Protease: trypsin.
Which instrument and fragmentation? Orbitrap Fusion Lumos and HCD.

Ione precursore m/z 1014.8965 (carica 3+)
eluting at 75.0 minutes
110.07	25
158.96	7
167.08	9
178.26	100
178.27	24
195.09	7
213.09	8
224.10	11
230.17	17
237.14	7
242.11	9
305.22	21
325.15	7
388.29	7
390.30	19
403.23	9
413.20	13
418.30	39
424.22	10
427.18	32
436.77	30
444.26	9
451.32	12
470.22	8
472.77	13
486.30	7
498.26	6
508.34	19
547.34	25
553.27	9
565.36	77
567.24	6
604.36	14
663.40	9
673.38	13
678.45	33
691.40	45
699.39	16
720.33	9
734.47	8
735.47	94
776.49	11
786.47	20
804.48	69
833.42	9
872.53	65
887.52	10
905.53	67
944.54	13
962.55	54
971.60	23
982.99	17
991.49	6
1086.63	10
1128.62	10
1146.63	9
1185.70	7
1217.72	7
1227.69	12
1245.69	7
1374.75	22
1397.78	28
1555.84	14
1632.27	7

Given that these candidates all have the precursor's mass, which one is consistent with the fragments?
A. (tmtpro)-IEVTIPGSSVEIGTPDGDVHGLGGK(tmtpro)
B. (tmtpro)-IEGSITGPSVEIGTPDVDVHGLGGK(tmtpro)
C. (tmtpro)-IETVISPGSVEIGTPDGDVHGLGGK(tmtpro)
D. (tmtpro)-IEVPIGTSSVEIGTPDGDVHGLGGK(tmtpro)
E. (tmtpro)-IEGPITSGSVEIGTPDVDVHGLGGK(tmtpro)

Choice B ((tmtpro)-IEGSITGPSVEIGTPDVDVHGLGGK(tmtpro)).

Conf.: very strong
Labelled peaks: 451.32 (y1), 508.34 (y2), 565.36 (y3), 678.45 (y4), 735.47 (y5), 872.53 (y6), 436.77 (y6²⁺), 971.60 (y7), 486.30 (y7²⁺), 1086.63 (y8), 1185.70 (y9), 1397.78 (y11), 699.39 (y11²⁺), 1555.84 (y13), 418.30 (b1), 547.34 (b2), 604.36 (b3), 691.40 (b4), 804.48 (b5), 905.53 (b6), 962.55 (b7), 1146.63 (b9), 1245.69 (b10), 1374.75 (b11), 673.38 (b4-H2O), 786.47 (b5-H2O), 887.52 (b6-H2O), 944.54 (b7-H2O), 1128.62 (b9-H2O), 1227.69 (b10-H2O), 390.30 (a1), 663.40 (a4), 776.49 (a5), 195.09 (int. HG), 213.09 (int. PD), 224.10 (int. GPS-H2O), 237.14 (int. VH), 242.11 (int. GPS), 413.20 (int. PSVE), 427.18 (int. PDVD), 110.07 (Imm-H), 305.22 (intact tag)